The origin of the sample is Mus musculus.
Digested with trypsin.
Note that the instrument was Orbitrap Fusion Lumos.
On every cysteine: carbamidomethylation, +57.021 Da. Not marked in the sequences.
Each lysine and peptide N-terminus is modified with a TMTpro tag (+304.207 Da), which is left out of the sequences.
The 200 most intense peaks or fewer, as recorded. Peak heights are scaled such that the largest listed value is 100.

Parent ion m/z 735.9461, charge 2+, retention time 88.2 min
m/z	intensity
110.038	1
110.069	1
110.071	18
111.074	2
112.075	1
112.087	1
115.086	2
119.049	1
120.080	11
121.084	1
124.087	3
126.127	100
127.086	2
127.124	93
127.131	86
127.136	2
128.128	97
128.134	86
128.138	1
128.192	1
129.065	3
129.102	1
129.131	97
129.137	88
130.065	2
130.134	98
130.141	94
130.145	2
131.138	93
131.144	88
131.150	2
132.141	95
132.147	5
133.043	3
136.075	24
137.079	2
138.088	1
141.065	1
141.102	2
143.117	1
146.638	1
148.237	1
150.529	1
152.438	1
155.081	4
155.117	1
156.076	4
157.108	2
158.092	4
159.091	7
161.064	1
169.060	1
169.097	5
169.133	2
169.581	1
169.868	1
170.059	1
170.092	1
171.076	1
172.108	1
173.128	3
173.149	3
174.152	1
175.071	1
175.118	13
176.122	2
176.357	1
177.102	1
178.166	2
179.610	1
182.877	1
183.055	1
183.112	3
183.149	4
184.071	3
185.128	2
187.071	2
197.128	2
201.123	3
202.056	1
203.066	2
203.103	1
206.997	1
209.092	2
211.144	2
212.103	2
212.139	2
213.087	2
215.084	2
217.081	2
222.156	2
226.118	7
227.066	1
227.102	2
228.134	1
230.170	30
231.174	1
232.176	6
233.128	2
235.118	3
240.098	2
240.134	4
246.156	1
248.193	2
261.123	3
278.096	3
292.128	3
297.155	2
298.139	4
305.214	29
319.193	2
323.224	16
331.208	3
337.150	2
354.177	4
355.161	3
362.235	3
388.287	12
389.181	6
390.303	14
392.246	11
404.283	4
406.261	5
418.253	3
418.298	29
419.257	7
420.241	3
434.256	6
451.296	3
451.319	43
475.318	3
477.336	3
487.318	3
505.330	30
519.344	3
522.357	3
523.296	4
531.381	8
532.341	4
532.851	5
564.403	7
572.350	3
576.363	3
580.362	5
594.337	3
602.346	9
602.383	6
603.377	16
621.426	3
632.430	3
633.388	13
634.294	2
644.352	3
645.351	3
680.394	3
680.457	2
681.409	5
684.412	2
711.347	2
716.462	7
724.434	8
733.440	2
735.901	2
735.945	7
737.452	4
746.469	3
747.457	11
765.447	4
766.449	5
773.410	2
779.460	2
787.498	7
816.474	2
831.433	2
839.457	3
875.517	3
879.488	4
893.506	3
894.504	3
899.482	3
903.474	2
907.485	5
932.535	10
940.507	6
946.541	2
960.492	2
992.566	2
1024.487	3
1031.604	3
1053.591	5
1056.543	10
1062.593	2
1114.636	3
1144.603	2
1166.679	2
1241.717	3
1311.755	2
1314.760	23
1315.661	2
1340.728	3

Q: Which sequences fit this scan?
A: LLTDCLK
Assignment confidence: near certain, 99%

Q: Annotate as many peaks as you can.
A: 126.127 reporter ion | 127.124 reporter ion | 127.131 reporter ion | 127.136 reporter ion | 128.128 reporter ion | 128.134 reporter ion | 128.138 reporter ion | 129.131 reporter ion | 129.137 reporter ion | 130.134 reporter ion | 130.141 reporter ion | 130.145 reporter ion | 131.138 reporter ion | 131.144 reporter ion | 131.150 reporter ion | 132.141 reporter ion | 132.147 reporter ion | 133.043 imm(C(cam)) | 305.214 intact tag | 390.303 a1 | 418.298 b1 | 451.319 y1 | 531.381 b2 | 564.403 y2 | 632.430 b3 | 724.434 y3 | 735.945 precursor++ | 747.457 b4 | 839.457 y4 | 879.488 a5 | 907.485 b5 | 940.507 y5 | 1053.591 y6

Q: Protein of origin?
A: Serine/threonine-protein kinase A-Raf (Araf, P04627), residues 543 to 549.